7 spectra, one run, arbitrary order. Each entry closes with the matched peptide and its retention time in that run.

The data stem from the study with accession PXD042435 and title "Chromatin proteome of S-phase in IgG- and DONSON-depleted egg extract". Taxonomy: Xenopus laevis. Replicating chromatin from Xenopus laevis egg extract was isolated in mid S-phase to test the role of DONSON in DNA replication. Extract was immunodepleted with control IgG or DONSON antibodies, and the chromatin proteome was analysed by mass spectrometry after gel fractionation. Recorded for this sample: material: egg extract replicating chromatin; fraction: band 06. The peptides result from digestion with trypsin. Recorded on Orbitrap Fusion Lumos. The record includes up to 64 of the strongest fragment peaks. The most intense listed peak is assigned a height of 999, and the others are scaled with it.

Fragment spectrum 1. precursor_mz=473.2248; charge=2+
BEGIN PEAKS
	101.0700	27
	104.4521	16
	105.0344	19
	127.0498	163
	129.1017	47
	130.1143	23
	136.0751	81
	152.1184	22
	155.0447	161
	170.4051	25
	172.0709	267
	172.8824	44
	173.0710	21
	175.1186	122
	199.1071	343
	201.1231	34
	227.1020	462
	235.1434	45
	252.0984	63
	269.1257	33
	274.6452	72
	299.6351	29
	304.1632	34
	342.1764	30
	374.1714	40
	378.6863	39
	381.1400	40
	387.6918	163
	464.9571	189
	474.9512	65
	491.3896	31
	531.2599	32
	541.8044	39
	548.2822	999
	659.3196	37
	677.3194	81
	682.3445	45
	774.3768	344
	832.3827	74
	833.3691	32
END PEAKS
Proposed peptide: GNPEPFER (highly likely)
Fragment ions:
- 548.2822: y4
- 227.1020: int PE
- 774.3768: y6
- 199.1071: int PE-CO
- 172.0709: b2
- 387.6918: y6++
- 155.0447: b2-NH3
- 175.1186: y1
- 677.3194: y5
- 274.6452: y4++
- 252.0984: b3-NH3
- 374.1714: int EPF
- 381.1400: b4-NH3
- 378.6863: y6-H2O++
- 659.3196: y5-H2O
- 304.1632: y2
- 269.1257: b3
- 531.2599: y4-NH3
Recorded at 14.8 min

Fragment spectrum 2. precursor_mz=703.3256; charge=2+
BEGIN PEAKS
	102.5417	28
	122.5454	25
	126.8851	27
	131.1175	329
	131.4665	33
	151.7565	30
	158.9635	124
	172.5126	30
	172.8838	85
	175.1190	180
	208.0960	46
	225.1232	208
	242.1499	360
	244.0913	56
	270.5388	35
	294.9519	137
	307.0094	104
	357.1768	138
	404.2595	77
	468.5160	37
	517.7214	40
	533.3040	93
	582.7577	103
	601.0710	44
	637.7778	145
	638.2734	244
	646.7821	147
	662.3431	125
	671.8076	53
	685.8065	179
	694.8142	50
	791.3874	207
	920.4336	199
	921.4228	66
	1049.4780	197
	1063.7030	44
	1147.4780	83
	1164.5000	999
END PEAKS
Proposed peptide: LQDEEEEETKR (almost certain)
Fragment ions:
- 1164.5000: y9
- 242.1499: b2
- 638.2734: y10-NH3++
- 225.1232: b2-NH3
- 791.3874: y6
- 920.4336: y7
- 1049.4780: y8
- 175.1190: y1
- 646.7821: y10++
- 637.7778: y10-H2O++
- 357.1768: b3
- 662.3431: y5
- 582.7577: y9++
- 533.3040: y4
- 1147.4780: y9-NH3
- 404.2595: y3
- 244.0913: int QD
- 694.8142: parent-NH3++
Recorded at 12.3 min

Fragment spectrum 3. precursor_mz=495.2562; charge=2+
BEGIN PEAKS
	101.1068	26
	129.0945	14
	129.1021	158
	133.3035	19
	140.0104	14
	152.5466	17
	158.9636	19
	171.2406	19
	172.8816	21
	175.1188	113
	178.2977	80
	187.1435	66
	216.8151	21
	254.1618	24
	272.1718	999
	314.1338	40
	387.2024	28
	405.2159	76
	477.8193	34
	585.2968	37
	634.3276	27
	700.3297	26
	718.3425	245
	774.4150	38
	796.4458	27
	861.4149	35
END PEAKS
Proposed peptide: KFEPTDPR (almost certain)
Fragment ions:
- 272.1718: y2
- 718.3425: b6
- 175.1188: y1
- 405.2159: b3
- 314.1338: int PTD
- 585.2968: y5
- 861.4149: y7
- 387.2024: y3
- 700.3297: b6-H2O
- 101.1068: a1
- 254.1618: y2-H2O
Recorded at 13.4 min

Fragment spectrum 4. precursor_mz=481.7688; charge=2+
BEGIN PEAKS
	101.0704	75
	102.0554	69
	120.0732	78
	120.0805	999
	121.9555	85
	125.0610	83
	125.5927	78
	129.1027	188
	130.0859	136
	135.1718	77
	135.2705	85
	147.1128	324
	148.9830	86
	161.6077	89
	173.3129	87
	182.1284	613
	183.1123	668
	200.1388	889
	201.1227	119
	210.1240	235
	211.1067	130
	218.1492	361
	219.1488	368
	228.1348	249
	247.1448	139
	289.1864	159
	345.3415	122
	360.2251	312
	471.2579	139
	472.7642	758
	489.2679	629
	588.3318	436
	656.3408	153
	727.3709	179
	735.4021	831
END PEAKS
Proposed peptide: QVFVEAAAK (almost certain)
Fragment ions:
- 120.0805: imm(F)
- 200.1388: a2
- 735.4021: y7
- 472.7642: parent-H2O++
- 489.2679: y5
- 588.3318: y6
- 219.1488: int VF-CO
- 218.1492: y2
- 147.1128: y1
- 360.2251: y4
- 228.1348: b2
- 210.1240: b2-H2O
- 129.1027: y1-H2O
- 727.3709: b7-H2O
- 289.1864: y3
- 656.3408: b6-H2O
- 247.1448: int VF
- 471.2579: y5-H2O
- 130.0859: y1-NH3
- 211.1067: b2-NH3
- 201.1227: y2-NH3
- 101.0704: a1
- 102.0554: imm(E)
Recorded at 16.2 min

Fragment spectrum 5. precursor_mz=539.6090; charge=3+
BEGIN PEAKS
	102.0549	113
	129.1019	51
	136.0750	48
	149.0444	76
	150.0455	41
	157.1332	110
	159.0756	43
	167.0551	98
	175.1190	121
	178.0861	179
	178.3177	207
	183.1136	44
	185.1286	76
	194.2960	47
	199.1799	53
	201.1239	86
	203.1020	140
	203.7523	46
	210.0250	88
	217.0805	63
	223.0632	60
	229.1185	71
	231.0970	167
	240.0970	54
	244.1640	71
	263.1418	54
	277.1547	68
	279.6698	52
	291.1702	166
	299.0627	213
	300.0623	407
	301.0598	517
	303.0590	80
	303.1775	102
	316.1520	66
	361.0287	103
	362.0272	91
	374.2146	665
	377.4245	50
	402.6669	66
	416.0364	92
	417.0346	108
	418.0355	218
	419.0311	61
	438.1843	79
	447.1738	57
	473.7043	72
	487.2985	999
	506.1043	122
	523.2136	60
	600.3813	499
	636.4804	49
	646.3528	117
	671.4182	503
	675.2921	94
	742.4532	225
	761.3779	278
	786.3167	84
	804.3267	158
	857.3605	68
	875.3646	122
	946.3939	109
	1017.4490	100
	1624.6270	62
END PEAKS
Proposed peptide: TESEVEEAAAIIAQR (almost certain)
Fragment ions:
- 487.2985: y4
- 374.2146: y3
- 671.4182: y6
- 600.3813: y5
- 742.4532: y7
- 231.0970: b2
- 804.3267: b7
- 203.1020: a2
- 875.3646: b8
- 175.1190: y1
- 102.0549: imm(E)
- 157.1332: int AI-CO
- 946.3939: b9
- 303.1775: y2
- 1017.4490: b10
- 675.2921: b6
- 201.1239: int EV-CO
- 786.3167: b7-H2O
- 185.1286: int AI
- 229.1185: int EV
- 857.3605: b8-H2O
- 316.1520: int SEV
- 217.0805: int ES
- 447.1738: b4
Recorded at 23.3 min

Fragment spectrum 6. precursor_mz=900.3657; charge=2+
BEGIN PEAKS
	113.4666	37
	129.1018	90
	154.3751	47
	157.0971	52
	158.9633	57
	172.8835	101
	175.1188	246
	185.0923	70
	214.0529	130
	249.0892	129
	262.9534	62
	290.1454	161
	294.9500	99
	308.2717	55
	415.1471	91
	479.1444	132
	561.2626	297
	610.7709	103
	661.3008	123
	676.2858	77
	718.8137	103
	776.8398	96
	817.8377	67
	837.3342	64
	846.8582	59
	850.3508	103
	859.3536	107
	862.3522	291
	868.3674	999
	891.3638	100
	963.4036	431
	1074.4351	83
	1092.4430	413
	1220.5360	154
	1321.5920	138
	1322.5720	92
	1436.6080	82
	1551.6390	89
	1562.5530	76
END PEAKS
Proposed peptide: TM(+15.99)DDTKETGEDAAEDR (almost certain)
Fragment ions:
- 868.3674: parent-CH4SO++
- 963.4036: y9
- 1092.4430: y10
- 561.2626: y5
- 862.3522: y8
- 175.1188: y1
- 290.1454: y2
- 1220.5360: y11
- 1321.5920: y12
- 479.1444: b4
- 249.0892: b2
- 661.3008: y12++
- 718.8137: y13++
- 610.7709: y11++
- 891.3638: parent-H2O++
- 415.1471: b4-CH4SO
- 1551.6390: y14
- 1074.4351: y10-H2O
- 1436.6080: y13
- 676.2858: y6
- 185.0923: b2-CH4SO
- 837.3342: b7
Recorded at 12.3 min

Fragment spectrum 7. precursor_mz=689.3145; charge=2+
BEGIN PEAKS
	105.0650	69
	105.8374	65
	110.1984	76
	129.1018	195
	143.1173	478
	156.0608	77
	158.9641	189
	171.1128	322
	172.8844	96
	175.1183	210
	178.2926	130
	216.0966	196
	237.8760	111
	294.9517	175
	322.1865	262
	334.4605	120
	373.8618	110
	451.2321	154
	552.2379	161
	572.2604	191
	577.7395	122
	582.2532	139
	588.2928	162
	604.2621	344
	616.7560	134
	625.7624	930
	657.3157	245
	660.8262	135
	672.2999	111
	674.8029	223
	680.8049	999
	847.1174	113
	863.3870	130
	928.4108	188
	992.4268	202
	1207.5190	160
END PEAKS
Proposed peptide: GISQEQM(+15.99)HEFR (almost certain)
Fragment ions:
- 680.8049: parent-NH3++
- 143.1173: a2
- 604.2621: y9++
- 171.1128: b2
- 322.1865: y2
- 657.3157: parent-CH4SO++
- 175.1183: y1
- 992.4268: y7
- 216.0966: int SQ
- 572.2604: y9-CH4SO++
- 588.2928: y4
- 552.2379: y8-NH3++
- 1207.5190: y9
- 451.2321: y3
- 863.3870: y6
Recorded at 13.8 min